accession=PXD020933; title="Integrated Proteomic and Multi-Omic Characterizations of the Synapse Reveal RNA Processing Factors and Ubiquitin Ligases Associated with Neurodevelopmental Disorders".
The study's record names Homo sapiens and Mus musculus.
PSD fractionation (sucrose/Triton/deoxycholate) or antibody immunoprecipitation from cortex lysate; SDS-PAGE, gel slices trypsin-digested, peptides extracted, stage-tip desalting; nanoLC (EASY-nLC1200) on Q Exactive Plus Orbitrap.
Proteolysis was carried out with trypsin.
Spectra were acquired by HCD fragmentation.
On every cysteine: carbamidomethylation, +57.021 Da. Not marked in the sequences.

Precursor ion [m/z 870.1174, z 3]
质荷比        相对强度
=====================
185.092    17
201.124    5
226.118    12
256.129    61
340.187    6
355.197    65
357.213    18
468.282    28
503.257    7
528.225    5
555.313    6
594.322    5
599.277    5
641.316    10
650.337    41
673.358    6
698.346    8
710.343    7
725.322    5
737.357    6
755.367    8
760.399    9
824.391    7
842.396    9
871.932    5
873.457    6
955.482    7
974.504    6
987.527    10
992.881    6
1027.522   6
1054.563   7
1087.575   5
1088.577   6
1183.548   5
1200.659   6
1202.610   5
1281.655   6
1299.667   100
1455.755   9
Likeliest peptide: [+42.0106]-AAAVLSGPSAGSAAGVPGGTGGLSAVSSGPR - 0.90
Mods: acetylation on the N-terminus; Chemical formula: C109H182N34O40; Calculated monoisotopic mass: 2607.3253 Da; Matched intensity: 75%; Source protein: Proline-, glutamic acid- and leucine-rich protein 1 (PELP1, Q8IZL8); Location: 2-32; Order taken from the database: A1-A2, G7-A14, G15-V16, G21-L23, A25-V26, S27-R31
Peak assignments: 185.09 = b2 | 201.12 = int. LS | 256.13 = b3 | 355.20 = b4 | 357.21 = int. VLSG | 468.28 = b5 | 503.26 = y5 | 555.31 = b6 | 594.32 = b7-H2O | 650.34 = y15++ | 673.36 = y7 | 760.40 = y8 | 987.53 = y11 | 1027.52 = y25++ | 1088.58 = y12 | 1202.61 = y14 | 1281.66 = y15-H2O | 1299.67 = y15 | 1455.76 = y17